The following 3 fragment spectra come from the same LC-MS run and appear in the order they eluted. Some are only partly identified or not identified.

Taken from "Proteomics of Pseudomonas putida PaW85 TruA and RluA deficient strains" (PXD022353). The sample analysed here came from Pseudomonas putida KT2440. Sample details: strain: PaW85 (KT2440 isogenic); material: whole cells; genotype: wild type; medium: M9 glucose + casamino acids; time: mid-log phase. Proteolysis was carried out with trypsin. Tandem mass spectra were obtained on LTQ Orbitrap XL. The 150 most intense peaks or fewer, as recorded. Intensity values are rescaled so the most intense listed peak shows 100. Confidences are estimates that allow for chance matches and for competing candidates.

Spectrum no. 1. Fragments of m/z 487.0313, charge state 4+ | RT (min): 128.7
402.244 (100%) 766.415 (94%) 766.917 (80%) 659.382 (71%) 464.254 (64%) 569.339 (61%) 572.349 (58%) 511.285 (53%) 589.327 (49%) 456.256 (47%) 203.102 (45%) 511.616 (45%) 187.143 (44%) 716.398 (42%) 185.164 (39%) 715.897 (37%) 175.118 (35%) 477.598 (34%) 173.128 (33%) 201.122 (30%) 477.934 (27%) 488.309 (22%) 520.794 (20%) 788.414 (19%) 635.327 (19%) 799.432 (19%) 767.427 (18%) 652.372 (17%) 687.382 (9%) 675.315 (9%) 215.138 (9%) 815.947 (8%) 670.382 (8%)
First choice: VTLVTGPVHLPTPDRVSR as its M+1 isotope
Match confidence: very strong
Bonds covered: 9 of 17
From protein: Coenzyme A biosynthesis bifunctional protein CoaBC (dfp, Q88C96)
Order not fixed by the main ion series: V1-T2, P7-V8, P11-S17
Explained peaks: a2 = 173.128, y1 = 175.118, internal TL-CO = 187.143, b2 = 201.122, internal TL = 215.138, y8++ = 464.254, y13+++ = 477.598, y13+++ isotope = 477.934, y14+++ = 511.285, y14+++ isotope = 511.616, y9++ = 520.794, y10++ = 589.327, y12++ = 687.382, y13++ = 715.897, y13++ isotope = 716.398, y14++ = 766.415, y14++ isotope = 766.917, y15++ = 815.947

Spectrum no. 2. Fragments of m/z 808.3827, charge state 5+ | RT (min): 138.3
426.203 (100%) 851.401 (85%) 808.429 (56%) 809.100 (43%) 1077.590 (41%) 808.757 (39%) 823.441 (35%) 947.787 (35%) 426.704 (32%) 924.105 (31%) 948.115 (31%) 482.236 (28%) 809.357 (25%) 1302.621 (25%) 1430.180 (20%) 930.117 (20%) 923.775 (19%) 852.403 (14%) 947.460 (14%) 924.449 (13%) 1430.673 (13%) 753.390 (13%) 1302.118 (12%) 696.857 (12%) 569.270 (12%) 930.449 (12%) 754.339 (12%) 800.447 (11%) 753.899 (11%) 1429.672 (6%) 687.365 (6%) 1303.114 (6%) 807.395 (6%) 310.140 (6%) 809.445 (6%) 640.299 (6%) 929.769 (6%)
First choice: EYTTQEHLVSLHSFALTSSREDAPSAPTEPNASPAHAS as its M+2 isotope
Match confidence: weak
Also possible: EYTTQ[Deamidated]EHLVSLHSFALTSSREDAPSAPTEPNASPAHAS as its M+1 isotope, very weak
Explained peaks under the best match: y9++ = 426.203, y9++ isotope = 426.704, y5 = 482.236, y6 = 569.270, y7 = 640.299, y8 = 754.339, y9 = 851.401, y9 isotope = 852.403, b25+++ = 929.769, b23++ = 1302.118, b23++ isotope = 1302.621, b23++ 2nd isotope = 1303.114, b26++ = 1429.672, b26++ isotope = 1430.180, b26++ 2nd isotope = 1430.673

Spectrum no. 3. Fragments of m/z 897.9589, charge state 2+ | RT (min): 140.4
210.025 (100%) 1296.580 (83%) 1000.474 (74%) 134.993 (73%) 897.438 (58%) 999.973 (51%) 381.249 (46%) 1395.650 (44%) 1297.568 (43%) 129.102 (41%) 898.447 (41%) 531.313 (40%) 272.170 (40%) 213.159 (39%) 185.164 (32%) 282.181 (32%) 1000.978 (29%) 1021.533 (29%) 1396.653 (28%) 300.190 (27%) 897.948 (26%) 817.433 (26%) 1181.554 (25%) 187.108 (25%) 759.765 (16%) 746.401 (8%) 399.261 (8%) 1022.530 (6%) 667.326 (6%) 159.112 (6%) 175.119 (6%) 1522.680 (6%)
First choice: LVSVVDC[Carbamidomethyl]GFATNPTSVK as its M+1 isotope
Match confidence: very strong
Bonds covered: 9 of 16
From protein: Isoquinoline 1-oxidoreductase, beta subunit (PP_2478, Q88K15)
Order not fixed by the main ion series: L1-V2, G8-F9, T11-N12, P13-K17
Explained peaks: y1-H2O = 129.102, internal VS-CO = 159.112, a2 = 185.164, internal VS = 187.108, b2 = 213.159, b3-H2O = 282.181, b3 = 300.190, b4-H2O = 381.249, b4 = 399.261, y5 = 531.313, y7 = 746.401, y8 = 817.433, y10 = 1021.533, y10 isotope = 1022.530, y11 = 1181.554, y12 = 1296.580, y13 = 1395.650, y13 isotope = 1396.653